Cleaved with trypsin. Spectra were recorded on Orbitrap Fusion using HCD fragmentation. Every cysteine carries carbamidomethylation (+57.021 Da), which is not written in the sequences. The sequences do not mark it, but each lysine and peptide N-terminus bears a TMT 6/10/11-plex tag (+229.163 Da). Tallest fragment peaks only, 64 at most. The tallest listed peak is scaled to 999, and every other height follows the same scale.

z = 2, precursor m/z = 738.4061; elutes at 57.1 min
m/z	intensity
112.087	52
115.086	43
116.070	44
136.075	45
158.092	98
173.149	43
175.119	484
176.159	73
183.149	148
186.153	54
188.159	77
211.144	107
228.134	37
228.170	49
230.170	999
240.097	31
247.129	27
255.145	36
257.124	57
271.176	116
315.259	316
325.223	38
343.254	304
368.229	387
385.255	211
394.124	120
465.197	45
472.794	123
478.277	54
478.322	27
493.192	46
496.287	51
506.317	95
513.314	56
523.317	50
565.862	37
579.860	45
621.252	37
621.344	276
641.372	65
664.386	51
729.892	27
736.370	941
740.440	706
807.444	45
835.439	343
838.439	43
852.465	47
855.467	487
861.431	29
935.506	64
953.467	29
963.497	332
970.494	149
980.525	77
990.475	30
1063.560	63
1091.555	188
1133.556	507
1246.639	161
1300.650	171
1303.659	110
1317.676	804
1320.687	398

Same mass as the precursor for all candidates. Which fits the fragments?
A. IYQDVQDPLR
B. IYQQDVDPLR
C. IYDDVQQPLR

Result: C, IYDDVQQPLR.

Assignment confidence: 0.99
Labelled peaks: {"230.170": "tag ion", "736.370": "b(4)", "740.440": "y(6)", "1133.556": "y(9)", "855.467": "y(7)", "175.119": "y(1)", "368.229": "y(3)-NH3", "835.439": "b(5)", "963.497": "b(6)", "315.259": "a(1)", "343.254": "b(1)", "621.344": "b(3)", "385.255": "y(3)", "1091.555": "b(7)", "970.494": "y(8)", "183.149": "int(PL-CO)", "394.124": "int(YDD)", "271.176": "y(2)-NH3", "211.144": "int(PL)", "158.092": "y(1)-NH3", "506.317": "b(2)", "641.372": "y(5)", "935.506": "a(6)", "1063.560": "a(7)", "257.124": "int(QQ)", "513.314": "y(4)", "112.087": "Imm-R-NH3", "496.287": "y(4)-NH3", "493.192": "int(YDDV)", "136.075": "Imm-Y", "807.444": "a(5)", "838.439": "y(7)-NH3", "228.134": "int(VQ)", "953.467": "y(8)-NH3", "729.892": "precursor-NH3++", "478.322": "a(2)"}